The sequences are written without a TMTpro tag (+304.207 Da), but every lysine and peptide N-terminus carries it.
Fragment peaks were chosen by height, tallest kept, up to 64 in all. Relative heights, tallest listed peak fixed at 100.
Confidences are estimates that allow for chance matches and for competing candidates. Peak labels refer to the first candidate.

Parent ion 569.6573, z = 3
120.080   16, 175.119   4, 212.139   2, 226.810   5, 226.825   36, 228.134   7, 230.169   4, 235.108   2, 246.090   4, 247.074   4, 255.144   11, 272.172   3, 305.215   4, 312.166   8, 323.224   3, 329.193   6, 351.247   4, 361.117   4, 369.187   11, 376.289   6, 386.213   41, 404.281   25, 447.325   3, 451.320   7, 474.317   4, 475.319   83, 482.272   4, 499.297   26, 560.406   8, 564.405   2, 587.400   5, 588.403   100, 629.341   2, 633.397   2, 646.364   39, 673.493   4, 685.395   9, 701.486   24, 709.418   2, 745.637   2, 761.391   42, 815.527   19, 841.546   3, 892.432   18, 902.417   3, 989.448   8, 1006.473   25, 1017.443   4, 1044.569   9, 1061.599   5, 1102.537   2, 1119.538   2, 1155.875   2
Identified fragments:
175.119,y1
272.172,y2
329.193,y3
386.213,y4
499.297,y5
646.364,y6
761.391,y7
892.432,y8
1006.473,y9
404.281,b1
475.319,b2
588.403,b3
701.486,b4
815.527,b5
1061.599,b7
255.144,y2-NH3
312.166,y3-NH3
369.187,y4-NH3
482.272,y5-NH3
629.341,y6-NH3
989.448,y9-NH3
1102.537,y10-NH3
1044.569,b7-NH3
376.289,a1
447.325,a2
560.406,a3
673.493,a4
228.134,int. LN
246.090,int. NM
247.074,int. MD
361.117,int. NMD
120.080,imm F
305.215,cleaved tag
Candidates:
  VALLNMDFLGGPR	confident, 99%
PTMs: only the fixed ones | Theoretical neutral mass: 1705.9510 Da | Bonds covered: 12 of 12 | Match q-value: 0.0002 | Neutral mass: 1705.950 Da | Residues whose order the peaks leave open: none

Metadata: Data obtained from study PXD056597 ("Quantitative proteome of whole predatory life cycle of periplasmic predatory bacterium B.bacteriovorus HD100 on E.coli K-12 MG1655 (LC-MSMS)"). The sample was prepared from Bdellovibrio bacteriovorus HD100. Recorded for this sample: strain: HD100 and K-12 MG1655; material: cell pellet; genotype: wild type; medium: Ca/HEPES buffer. Protease used: trypsin. The experiment used Orbitrap Fusion Lumos as its mass spectrometer.